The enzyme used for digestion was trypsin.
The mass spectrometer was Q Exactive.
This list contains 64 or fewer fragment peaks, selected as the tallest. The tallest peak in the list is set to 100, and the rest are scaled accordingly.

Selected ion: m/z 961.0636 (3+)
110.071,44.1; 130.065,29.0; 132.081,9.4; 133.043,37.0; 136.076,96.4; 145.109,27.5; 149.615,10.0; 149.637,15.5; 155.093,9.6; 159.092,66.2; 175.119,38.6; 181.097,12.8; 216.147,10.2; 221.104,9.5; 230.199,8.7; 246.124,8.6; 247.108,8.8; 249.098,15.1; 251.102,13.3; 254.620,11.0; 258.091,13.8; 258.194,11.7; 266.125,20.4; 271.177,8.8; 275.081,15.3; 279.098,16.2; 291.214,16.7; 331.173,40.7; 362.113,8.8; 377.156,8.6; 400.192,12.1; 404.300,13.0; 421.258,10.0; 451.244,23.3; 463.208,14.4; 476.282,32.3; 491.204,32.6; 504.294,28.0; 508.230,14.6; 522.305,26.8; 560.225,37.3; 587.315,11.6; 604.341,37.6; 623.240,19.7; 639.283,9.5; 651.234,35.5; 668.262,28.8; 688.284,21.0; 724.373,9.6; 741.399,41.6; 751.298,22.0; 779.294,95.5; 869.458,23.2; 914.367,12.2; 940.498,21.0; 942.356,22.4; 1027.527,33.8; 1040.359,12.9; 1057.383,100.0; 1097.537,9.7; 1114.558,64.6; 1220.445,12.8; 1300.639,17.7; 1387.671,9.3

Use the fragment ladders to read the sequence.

Taking the precursor at m/z 961.0636 with its charge of 3+, we get a neutral mass of 2880.169 Da.

Take water plus a proton (19.018) as the start and read the y series from the C-terminus:
y1 175.119: +156.101 = R
y ion 476.282: +301.163 = an unassigned stretch
y ion 604.341: +128.059 = Q
y ion 741.399: +137.058 = H
y ion 869.458: +128.059 = Q
y ion 940.498: +71.040 = A
y ion 1027.527: +87.029 = S
y ion 1114.558: +87.031 = S
y ion 1300.639: +186.081 = W
y ion 1387.671: +87.032 = S
Whole peptide (MH+) minus the last y ion: 1493.51 = an unassigned stretch

Stepping through the b ions from the N-terminus, beginning from a proton (1.007):
b1 216.147: +215.140 = A with the terminal +144.10
b2 331.173: +115.026 = D
b3 491.204: +160.031 = C(+57.02)
b4 651.234: +160.030 = C(+57.02)
b5 779.294: +128.060 = Q
b6 942.356: +163.062 = Y
b7 1057.383: +115.027 = D
b8 1220.445: +163.062 = Y

Across the two ladders, b 1220.445 to the complement of y 1387.671: 274.07 = a gap that may be C(+57.02) + N (this step gives no order)

Together the steps give [iTRAQ4plex]-ADC[Carbamidomethyl]C[Carbamidomethyl]QYDY<274.07>SWSSAQHQ<301.163>R, with each open stretch written as its mass.

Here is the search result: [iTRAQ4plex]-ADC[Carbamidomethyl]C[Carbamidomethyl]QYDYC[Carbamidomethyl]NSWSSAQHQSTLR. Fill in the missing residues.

274.07: C[Carbamidomethyl]N, 274.074 by calculation
301.163: STL, 301.164 by calculation
Calculated mass 2880.177 Da; observed 2880.169 Da.

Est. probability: 0.99
Fragment assignments:
mz,ion
110.071,imm. H
133.043,imm. C(cam)
136.076,imm. Y
145.109,whole tag
159.092,imm. W
175.119,y1
216.147,b1
251.102,int. YD-CO
266.125,int. QH
271.177,y2-NH3
275.081,int. C[Carbamidomethyl]N
279.098,int. YD
331.173,b2
362.113,int. C[Carbamidomethyl]NS
463.208,a3
476.282,y4
491.204,b3
587.315,y5-NH3
604.341,y5
623.240,a4
651.234,b4
724.373,y6-NH3
741.399,y6
751.298,a5
779.294,b5
869.458,y7
914.367,a6
940.498,y8
942.356,b6
1027.527,y9
1040.359,b7-NH3
1057.383,b7
1097.537,y10-NH3
1114.558,y10
1220.445,b8
1300.639,y11
1387.671,y12